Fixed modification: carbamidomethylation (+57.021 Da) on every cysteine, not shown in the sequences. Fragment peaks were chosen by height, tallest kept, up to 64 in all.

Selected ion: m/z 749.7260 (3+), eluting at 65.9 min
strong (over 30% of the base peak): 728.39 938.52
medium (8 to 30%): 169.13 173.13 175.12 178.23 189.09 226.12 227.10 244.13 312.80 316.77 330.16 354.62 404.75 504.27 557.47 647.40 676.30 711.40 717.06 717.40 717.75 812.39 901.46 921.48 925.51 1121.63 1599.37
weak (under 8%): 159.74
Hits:
1. TSIDKDIQKLS(ph)PIPEEVVR - good, 90%
Mods: phosphorylation on S11; Calculated mass: 2246.1559 Da; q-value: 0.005; Neutral mass: 2246.156 Da; Residues the ladder does not order: T1-S2, I3-Q8, K9-S11, P12-I13, P14-V18
Annotated peaks: 175.12 is y1+, 189.09 is b2+, 227.10 is int PE, 244.13 is int DK, 504.27 is y9-H3PO4++, 711.40 is b13-H3PO4++, 717.06 is parent-H3PO4+++, 717.40 is parent-H3PO4+++ isotope, 728.39 is y6+, 901.46 is b8+, 938.52 is y8+

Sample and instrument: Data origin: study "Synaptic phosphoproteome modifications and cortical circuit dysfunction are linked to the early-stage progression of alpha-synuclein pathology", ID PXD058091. The sample was taken from Mus musculus. The proteins were cleaved with trypsin. Precursors were fragmented using HCD; instrument: Orbitrap Fusion Lumos.